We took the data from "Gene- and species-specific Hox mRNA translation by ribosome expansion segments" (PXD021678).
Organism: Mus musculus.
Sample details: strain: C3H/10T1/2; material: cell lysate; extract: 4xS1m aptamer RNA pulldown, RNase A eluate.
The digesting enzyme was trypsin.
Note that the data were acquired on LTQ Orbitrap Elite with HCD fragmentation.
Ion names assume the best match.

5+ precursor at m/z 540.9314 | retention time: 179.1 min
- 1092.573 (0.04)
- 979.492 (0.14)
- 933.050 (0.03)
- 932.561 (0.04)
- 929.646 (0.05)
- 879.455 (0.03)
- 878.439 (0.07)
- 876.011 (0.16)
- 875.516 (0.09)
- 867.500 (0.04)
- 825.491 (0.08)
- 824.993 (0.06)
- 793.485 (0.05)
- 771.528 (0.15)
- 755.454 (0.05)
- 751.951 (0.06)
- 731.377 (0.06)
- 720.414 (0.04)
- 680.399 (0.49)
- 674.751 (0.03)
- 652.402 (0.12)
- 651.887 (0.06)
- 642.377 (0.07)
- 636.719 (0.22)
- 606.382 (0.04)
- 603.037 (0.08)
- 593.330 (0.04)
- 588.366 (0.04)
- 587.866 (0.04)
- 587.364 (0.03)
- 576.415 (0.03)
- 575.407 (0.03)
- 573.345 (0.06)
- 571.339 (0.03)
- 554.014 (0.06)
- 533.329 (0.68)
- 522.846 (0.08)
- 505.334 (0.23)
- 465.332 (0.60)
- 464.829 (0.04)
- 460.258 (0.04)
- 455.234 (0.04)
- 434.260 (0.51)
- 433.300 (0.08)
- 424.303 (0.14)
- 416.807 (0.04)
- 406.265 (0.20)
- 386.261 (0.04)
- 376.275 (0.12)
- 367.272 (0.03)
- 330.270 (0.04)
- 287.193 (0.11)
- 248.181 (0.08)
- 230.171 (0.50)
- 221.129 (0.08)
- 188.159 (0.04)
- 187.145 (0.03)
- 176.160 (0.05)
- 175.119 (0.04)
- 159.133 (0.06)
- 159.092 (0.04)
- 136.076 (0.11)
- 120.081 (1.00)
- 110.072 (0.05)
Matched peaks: 376.275 is y1, 367.272 is y2(2+), 416.807 is y3(2+), 929.646 is y4, 465.332 is y4(2+), 522.846 is y5(2+), 587.364 is y6(2+), 651.887 is y7(2+), 554.014 is y8(3+), 603.037 is y9(3+), 636.719 is y10(3+), 287.193 is b1, 434.260 is b2, 533.329 is b3, 680.399 is b4, 793.485 is b5, 755.454 is b9-H2O(2+), 406.265 is a2, 505.334 is a3, 652.402 is a4, 606.382 is int TFK[TMT6plex], 731.377 is int K[TMT6plex]EED, 120.081 is immonium F, 230.171 is whole tag, 587.866 is y6(2+) M+1, 588.366 is y6(2+) M+2
Likeliest peptide: [TMT6plex]-GFVFITFK[TMT6plex]EEDPVK[TMT6plex]K[TMT6plex]
Conf.: almost certain
Also possible: nothing close
Modifications: a TMT 6/10/11-plex tag on the N-terminus, a TMT 6/10/11-plex tag on K8, a TMT 6/10/11-plex tag on K14 and a TMT 6/10/11-plex tag on K15
Calculated monoisotopic mass: 2699.6074 Da
Backbone bonds with an ion: 14 of 14
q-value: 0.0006
Residues the ladder does not order: none